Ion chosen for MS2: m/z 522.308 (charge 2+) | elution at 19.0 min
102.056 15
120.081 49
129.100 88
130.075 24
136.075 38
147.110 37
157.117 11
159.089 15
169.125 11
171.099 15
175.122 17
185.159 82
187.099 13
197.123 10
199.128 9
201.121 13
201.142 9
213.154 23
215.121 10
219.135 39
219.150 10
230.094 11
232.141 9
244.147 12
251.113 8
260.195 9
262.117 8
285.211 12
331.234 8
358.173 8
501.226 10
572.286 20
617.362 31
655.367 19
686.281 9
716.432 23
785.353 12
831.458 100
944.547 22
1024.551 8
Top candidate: VLDVSQAAIK
Conf.: very high, 99%
Modified residues: none
Chemical formula: C46H82N12O15
Matched intensity: 23%
Neutral mass: 1042.601 Da
Peptide ends: one end was not made by the enzyme
Stretches of unproven order: S5-A7, I9-K10
Marked peaks: 260.195 is y2 | 331.234 is y3 | 358.173 is internal-SQAA | 617.362 is y6 | 716.432 is y7 | 831.458 is y8 | 944.547 is y9

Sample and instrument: Proteins were proteolysed with trypsin.